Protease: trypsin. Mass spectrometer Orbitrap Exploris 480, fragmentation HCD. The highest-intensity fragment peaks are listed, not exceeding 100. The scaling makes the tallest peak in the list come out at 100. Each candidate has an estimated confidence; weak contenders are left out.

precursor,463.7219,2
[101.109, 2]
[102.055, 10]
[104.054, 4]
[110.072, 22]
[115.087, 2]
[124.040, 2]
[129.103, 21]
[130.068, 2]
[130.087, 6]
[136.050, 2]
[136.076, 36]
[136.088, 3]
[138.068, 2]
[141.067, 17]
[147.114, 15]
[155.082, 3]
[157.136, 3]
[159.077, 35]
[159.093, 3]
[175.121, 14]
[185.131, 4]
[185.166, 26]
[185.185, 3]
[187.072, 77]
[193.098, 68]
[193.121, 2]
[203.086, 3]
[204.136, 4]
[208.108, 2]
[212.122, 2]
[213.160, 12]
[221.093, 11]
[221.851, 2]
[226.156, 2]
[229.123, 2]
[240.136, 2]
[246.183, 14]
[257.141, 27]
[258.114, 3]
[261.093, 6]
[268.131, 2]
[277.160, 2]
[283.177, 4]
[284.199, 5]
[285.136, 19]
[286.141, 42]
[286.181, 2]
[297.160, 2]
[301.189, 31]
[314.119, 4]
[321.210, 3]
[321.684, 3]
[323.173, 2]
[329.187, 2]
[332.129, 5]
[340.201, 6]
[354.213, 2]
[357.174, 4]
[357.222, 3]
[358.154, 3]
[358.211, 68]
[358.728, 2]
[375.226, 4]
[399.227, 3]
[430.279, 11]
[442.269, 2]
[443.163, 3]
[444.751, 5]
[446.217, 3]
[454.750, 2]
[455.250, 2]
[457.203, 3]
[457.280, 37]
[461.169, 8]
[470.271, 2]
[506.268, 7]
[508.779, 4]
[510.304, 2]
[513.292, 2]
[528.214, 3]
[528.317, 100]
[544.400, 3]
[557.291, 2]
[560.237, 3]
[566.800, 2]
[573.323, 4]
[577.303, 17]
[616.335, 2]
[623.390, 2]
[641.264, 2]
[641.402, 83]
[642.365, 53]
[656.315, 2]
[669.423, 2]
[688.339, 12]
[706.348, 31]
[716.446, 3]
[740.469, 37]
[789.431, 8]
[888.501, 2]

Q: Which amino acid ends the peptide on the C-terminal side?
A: K (lysine).

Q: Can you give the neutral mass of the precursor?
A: Result 925.429 Da; calc: (m/z − 1.00728) × 2.

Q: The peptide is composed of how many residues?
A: Its length is 8 residues.

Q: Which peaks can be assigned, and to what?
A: y1 (147.114) | y2 (246.183) | y3 (375.226) | y4 (506.268) | y5 (577.303) | y6 (706.348) | b2 (221.093) | y1-H2O (129.103) | y1-NH3 (130.087) | y6-H2O (688.339) | b3-H2O (332.129) | a2 (193.098) | immonium K (101.109) | immonium E (102.055) | immonium M (104.054) | immonium Y (136.076)

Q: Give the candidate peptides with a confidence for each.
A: GYEAMEVK
Match confidence: high
Likely also present: GEVIAVGPGK, charge 2, m/z 463.77; its peaks: b2 (187.072) | y2 (204.136) | b3 (286.141) | y3 (301.189) | y4 (358.211) | b4 (399.227) | y5 (457.280) | y6 (528.317) | y7 (641.402) | y8 (740.469)